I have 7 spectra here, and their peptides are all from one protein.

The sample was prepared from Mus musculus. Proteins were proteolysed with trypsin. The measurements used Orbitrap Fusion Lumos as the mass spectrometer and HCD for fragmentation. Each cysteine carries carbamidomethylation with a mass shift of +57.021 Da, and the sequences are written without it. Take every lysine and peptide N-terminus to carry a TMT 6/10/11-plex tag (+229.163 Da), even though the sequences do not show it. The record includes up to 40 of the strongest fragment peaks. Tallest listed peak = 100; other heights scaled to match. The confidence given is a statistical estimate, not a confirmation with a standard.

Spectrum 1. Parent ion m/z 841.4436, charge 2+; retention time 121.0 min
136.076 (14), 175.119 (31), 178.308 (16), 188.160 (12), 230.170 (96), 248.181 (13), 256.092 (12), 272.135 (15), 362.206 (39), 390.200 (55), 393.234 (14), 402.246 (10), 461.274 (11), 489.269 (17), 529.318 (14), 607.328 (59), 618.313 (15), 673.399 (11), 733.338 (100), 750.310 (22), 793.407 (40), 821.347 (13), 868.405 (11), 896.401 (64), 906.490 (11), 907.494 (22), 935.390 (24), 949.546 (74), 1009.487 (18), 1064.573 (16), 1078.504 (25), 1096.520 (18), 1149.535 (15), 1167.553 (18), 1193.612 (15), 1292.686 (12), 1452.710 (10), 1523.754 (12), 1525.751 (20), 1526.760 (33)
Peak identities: y1 = 175.119 | y3 = 402.246 | y6 = 673.399 | y8 = 949.546 | y9 = 1064.573 | y10 = 1193.612 | y11 = 1292.686 | b1 = 390.200 | b2 = 489.269 | b3 = 618.313 | b4 = 733.338 | b5 = 896.401 | b6 = 1009.487 | b7 = 1096.520 | b8 = 1167.553 | y2-NH3 = 272.135 | b7-H2O = 1078.504 | b8-H2O = 1149.535 | a1 = 362.206 | a2 = 461.274 | a5 = 868.405 | Y immonium = 136.076 | tag ion = 230.170
First choice: CVEDYLSAILNR
Confidence in the match: firm
Not ruled out: none in contention

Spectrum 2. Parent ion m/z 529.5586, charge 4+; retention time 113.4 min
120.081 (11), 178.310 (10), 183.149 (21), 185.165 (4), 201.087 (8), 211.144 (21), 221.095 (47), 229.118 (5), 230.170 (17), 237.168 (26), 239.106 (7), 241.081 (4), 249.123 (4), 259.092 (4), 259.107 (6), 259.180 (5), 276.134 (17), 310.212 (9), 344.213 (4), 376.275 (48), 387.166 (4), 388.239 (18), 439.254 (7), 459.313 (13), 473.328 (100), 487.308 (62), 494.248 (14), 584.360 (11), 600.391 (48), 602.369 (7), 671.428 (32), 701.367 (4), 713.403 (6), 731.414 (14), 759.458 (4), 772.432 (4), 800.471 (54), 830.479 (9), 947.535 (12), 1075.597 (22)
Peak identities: y1 = 376.275 | y2 = 473.328 | y2++ = 237.168 | y3 = 602.369 | y4 = 731.414 | y5 = 830.479 | b2 = 388.239 | b3 = 487.308 | b4 = 600.391 | b5 = 671.428 | b6 = 800.471 | b7 = 947.535 | b8 = 1075.597 | y3-H2O = 584.360 | y4-H2O = 713.403 | a3 = 459.313 | int PL-CO = 183.149 | int AE = 201.087 | int PL = 211.144 | int VE = 229.118 | int EE-H2O = 241.081 | int EE = 259.092 | int FQ = 276.134 | int PLV = 310.212 | int PLVE = 439.254 | F immonium = 120.081 | tag ion = 230.170
First choice: GTVLAEFQPLVEEPK
Confidence in the match: firm
Not ruled out: none in contention

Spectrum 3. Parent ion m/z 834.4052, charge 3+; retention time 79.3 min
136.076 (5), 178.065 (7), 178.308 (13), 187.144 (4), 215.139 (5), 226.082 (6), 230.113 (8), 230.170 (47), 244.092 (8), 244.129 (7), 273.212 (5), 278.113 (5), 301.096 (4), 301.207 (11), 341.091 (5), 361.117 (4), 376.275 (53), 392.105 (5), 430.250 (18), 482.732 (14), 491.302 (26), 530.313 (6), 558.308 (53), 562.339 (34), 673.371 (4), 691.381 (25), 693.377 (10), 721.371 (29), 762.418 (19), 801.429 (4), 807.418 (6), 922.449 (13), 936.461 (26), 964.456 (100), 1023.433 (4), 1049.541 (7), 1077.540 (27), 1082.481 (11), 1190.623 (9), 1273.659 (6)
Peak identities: y1 = 376.275 | y2 = 491.302 | y3 = 562.339 | y4 = 691.381 | y5 = 762.418 | y6 = 922.449 | y7 = 1082.481 | b1 = 301.207 | b2 = 430.250 | b3 = 558.308 | b4 = 721.371 | b6 = 964.456 | b7 = 1077.540 | b8 = 1190.623 | y4-H2O = 673.371 | b9-H2O = 1273.659 | a1 = 273.212 | a3 = 530.313 | a4 = 693.377 | a6 = 936.461 | a7 = 1049.541 | int LT-CO = 187.144 | int LT = 215.139 | int NE-H2O = 226.082 | int TQ = 230.113 | int NE = 244.092 | int YN = 278.113 | int CAE = 361.117 | int CCA = 392.105 | Y immonium = 136.076 | tag ion = 230.170
First choice: AEQYNEILTQCCAEADK
Confidence in the match: firm
Not ruled out: none in contention

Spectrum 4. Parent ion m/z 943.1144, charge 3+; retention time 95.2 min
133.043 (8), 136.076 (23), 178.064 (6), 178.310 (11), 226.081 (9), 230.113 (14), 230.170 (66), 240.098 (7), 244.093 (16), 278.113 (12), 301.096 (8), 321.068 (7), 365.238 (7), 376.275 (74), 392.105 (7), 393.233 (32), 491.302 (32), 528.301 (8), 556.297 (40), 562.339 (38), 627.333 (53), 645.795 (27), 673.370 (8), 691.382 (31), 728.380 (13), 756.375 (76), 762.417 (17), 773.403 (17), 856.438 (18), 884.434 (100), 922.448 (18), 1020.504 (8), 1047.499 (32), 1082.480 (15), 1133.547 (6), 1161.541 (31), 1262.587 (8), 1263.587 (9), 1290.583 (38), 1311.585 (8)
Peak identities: y1 = 376.275 | y2 = 491.302 | y3 = 562.339 | y4 = 691.382 | y5 = 762.417 | y6 = 922.448 | y7 = 1082.480 | y9 = 1311.585 | b1 = 393.233 | b2 = 556.297 | b3 = 627.333 | b4 = 756.375 | b5 = 884.434 | b6 = 1047.499 | b7 = 1161.541 | b8 = 1290.583 | y4-H2O = 673.370 | a1 = 365.238 | a2 = 528.301 | a4 = 728.380 | a5 = 856.438 | a7 = 1133.547 | a8 = 1262.587 | int NE-H2O = 226.081 | int TQ = 230.113 | int NE = 244.093 | int YN = 278.113 | int CC = 321.068 | int CCA = 392.105 | C(cam) immonium = 133.043 | Y immonium = 136.076 | tag ion = 230.170 | a8 isotope = 1263.587
First choice: YYAEQYNEILTQCCAEADK
Confidence in the match: firm
Not ruled out: none in contention

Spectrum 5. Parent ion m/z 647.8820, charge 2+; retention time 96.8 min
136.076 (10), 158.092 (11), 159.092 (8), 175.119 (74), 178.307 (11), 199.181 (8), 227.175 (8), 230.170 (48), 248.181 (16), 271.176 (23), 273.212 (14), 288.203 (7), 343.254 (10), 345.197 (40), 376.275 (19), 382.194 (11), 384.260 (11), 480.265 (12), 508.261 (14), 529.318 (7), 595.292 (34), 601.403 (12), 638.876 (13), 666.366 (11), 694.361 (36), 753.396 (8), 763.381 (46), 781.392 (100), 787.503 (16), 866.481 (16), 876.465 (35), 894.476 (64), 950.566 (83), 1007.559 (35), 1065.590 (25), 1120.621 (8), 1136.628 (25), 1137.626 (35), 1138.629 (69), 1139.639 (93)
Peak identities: y1 = 175.119 | y2 = 288.203 | y5 = 601.403 | y7 = 787.503 | y8 = 950.566 | b1 = 345.197 | b2 = 508.261 | b3 = 595.292 | b4 = 694.361 | b5 = 781.392 | b6 = 894.476 | b7 = 1007.559 | y1-NH3 = 158.092 | y2-NH3 = 271.176 | y3-NH3 = 384.260 | b5-H2O = 763.381 | b6-H2O = 876.465 | a2 = 480.265 | a4 = 666.366 | a5 = 753.396 | a6 = 866.481 | parent-H2O++ = 638.876 | int LL-CO = 199.181 | int LL = 227.175 | Y immonium = 136.076 | tag ion = 230.170
First choice: DYSVSLLLR
Confidence in the match: firm
Not ruled out: none in contention

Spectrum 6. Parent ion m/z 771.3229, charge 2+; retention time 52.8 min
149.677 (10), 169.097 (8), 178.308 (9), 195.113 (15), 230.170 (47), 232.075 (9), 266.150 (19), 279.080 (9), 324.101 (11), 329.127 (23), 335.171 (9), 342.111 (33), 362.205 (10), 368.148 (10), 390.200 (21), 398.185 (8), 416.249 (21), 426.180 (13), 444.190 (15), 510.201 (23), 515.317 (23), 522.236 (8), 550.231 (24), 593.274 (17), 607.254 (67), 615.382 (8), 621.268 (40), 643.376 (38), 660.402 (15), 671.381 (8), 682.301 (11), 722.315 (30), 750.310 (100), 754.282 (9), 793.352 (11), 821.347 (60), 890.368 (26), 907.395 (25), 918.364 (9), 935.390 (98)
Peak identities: y2 = 342.111 | y4 = 510.201 | y5 = 607.254 | b1 = 390.200 | b2 = 550.231 | b3 = 621.268 | b4 = 750.310 | b5 = 821.347 | b6 = 935.390 | y2-H2O = 324.101 | b6-NH3 = 918.364 | a1 = 362.205 | a2 = 522.236 | a3 = 593.274 | a4 = 722.315 | a5 = 793.352 | a6 = 907.395 | int PA = 169.097 | int PP = 195.113 | int CA = 232.075 | int PPA = 266.150 | int PAC = 329.127 | int PPAC = 426.180 | tag ion = 230.170
First choice: CCAEANPPACY
Confidence in the match: firm
Not ruled out: none in contention

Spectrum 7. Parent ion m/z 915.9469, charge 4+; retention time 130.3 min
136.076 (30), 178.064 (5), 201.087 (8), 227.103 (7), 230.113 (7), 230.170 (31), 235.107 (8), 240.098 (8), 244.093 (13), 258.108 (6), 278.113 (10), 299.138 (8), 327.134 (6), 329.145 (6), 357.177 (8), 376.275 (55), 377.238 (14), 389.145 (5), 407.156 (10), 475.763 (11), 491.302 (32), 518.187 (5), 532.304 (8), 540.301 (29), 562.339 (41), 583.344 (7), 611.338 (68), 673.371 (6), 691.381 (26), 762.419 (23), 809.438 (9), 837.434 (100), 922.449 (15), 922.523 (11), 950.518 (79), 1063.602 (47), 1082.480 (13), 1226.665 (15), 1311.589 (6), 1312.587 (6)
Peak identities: y1 = 376.275 | y2 = 491.302 | y3 = 562.339 | y4 = 691.381 | y5 = 762.419 | y6 = 922.449 | y7 = 1082.480 | y9 = 1311.589 | b1 = 377.238 | b2 = 540.301 | b3 = 611.338 | b5 = 837.434 | b6 = 950.518 | b7 = 1063.602 | b8 = 1226.665 | y4-H2O = 673.371 | a3 = 583.344 | a5 = 809.438 | a6 = 922.523 | int AE = 201.087 | int PE = 227.103 | int TQ = 230.113 | int YA = 235.107 | int EQ-H2O = 240.098 | int NE = 244.093 | int EQ = 258.108 | int YN = 278.113 | int YY-CO = 299.138 | int YY = 327.134 | int AEQ = 329.145 | int NEI = 357.177 | int YNE-H2O = 389.145 | int YNE = 407.156 | Y immonium = 136.076 | tag ion = 230.170 | y9 isotope = 1312.587
First choice: FYAPELLYYAEQYNEILTQCCAEADK
Confidence in the match: firm
Not ruled out: none in contention

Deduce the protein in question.
Albumin (Alb, P07724).

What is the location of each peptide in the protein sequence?
FYAPELLYYAEQYNEILTQCCAEADK (173-198), YYAEQYNEILTQCCAEADK (180-198), AEQYNEILTQCCAEADK (182-198), DYSVSLLLR (364-372), CCAEANPPACY (384-394), GTVLAEFQPLVEEPK (395-409), CVEDYLSAILNR (472-483).

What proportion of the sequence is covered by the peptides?
Out of 608 residues, 73; that is 12%.